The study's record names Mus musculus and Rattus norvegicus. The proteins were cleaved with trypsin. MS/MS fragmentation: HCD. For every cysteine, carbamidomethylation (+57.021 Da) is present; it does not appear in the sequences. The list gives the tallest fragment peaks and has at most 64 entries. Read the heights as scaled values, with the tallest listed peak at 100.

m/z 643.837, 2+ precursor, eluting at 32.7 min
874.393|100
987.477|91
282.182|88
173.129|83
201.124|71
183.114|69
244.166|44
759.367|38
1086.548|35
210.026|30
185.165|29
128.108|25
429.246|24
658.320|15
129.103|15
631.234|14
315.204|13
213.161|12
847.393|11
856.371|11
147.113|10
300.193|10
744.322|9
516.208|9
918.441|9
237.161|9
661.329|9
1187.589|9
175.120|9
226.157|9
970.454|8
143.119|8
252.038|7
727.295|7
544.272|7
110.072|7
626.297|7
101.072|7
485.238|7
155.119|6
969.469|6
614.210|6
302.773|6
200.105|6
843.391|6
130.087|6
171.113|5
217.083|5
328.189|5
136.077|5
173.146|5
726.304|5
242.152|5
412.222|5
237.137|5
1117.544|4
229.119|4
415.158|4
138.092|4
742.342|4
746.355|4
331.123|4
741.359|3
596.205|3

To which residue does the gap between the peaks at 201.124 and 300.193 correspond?
Difference 99.069, in line with valine (V) (residue mass 99.068).

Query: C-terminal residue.
Lysine (K)

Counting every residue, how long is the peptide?
The peptide is 12 residues long.

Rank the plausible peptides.
* VTVLDTNDNAPK (almost certain)

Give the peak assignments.
y8 (874.393), y9 (987.477), b3-H2O (282.182), a2 (173.129), b2 (201.124), b2-H2O (183.114), y2 (244.166), y7 (759.367), y10 (1086.548), internal-VL-CO (185.165), y4 (429.246), y6 (658.320), y1-H2O (129.103), y3 (315.204), internal-VL (213.161), y1 (147.113), b3 (300.193), y11 (1187.589), y2-H2O (226.157), y9-NH3 (970.454), y5 (544.272), y9-H2O^2+ (485.238), y9-H2O (969.469), y1-NH3 (130.087), internal-DT (217.083), internal-VLD (328.189), y4-NH3 (412.222), internal-LD (229.119), internal-NDNA (415.158), y7-NH3 (742.342), y7-H2O (741.359)
Probably co-isolated: AVAQAWTQEQR/2 at m/z 644.33, with b2 (171.113), y1 (175.120), b3 (242.152), y5 (661.329), y7 (918.441), y9 (1117.544)